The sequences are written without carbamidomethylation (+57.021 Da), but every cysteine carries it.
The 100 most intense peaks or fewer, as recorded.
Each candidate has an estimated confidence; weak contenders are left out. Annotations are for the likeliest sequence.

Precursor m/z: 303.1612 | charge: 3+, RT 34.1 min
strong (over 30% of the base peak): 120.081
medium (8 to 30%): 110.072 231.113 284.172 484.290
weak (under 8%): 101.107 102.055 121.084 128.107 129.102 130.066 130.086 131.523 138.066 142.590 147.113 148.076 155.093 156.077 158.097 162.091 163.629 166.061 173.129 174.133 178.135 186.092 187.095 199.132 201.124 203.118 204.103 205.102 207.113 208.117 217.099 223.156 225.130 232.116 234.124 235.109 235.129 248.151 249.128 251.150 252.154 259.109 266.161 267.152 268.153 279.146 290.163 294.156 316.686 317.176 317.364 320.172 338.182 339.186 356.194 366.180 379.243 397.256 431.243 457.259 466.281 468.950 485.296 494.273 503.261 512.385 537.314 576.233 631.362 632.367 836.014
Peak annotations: imm K at 101.107; a1 at 102.055; imm H at 110.072; imm F at 120.081; imm F+i at 121.084; y1-H2O at 129.102; y1-NH3 at 130.086; y2²⁺ at 142.590; y1 at 147.113; internal-SI-CO at 173.129; internal-SI-CO+i at 174.133; y3²⁺ at 199.132; internal-SI at 201.124; internal-FS-CO at 207.113; internal-FS-CO+i at 208.117; internal-FS-H2O at 217.099; internal-IH-CO at 223.156; internal-FS at 235.109; a2 at 249.128; internal-IH at 251.150; internal-IH+i at 252.154; b2-H2O at 259.109; y2-H2O at 266.161; y2 at 284.172; internal-SIH-H2O at 320.172; internal-SIH at 338.182; internal-SIH+i at 339.186; y3-H2O at 379.243; y3 at 397.256; y4-H2O at 466.281; y4 at 484.290; y4+i at 485.296; y5 at 631.362; y5+i at 632.367
Peptide call: EFFSIHK
Estimated probability: 99%
Could also be: none in contention
Modifications: none; Elemental formula: C44H62N10O11; Calculated monoisotopic mass: 906.4600 Da; Mass error: +2.0 ppm; Intensity explained: 80%; Protein: DUF4198 domain-containing protein (TPE_0382, S5ZY15); Residues: 69-75; Neutral mass: 906.462 Da

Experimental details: Experimental condition: organism: Treponema pedis; material: cell pellet. Digestion: trypsin. Which instrument? Q Exactive.